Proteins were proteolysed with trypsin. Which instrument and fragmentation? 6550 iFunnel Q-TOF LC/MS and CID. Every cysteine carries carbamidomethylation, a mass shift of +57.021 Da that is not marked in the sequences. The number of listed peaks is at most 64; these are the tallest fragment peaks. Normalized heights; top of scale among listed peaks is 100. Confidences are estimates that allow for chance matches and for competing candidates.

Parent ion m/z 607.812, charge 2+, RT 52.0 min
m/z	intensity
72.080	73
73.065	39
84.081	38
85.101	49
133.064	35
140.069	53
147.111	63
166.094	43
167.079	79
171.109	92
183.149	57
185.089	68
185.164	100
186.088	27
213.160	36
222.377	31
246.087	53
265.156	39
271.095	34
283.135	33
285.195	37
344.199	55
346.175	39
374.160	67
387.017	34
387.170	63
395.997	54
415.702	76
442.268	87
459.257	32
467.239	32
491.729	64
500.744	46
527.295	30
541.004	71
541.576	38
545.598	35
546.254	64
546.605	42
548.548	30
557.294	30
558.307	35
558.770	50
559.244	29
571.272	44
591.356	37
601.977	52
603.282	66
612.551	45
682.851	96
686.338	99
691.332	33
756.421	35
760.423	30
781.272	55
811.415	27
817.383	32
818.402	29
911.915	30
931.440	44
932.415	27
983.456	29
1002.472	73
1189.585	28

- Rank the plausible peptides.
  1. VLANMEDPIGR - 99%

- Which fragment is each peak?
  557.294 -> y5; 686.338 -> y6; 817.383 -> y7; 931.440 -> y8; 1002.472 -> y9; 213.160 -> b2; 185.164 -> a2; 72.080 -> V immonium

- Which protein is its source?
  Delta-1-pyrroline-5-carboxylate synthetase (P5CS, L7YHV5), residues 375 to 385.

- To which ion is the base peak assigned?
  The peak at m/z 185.164 comes from a2, that is, the first 2 residues (VL), charge 1+, minus CO.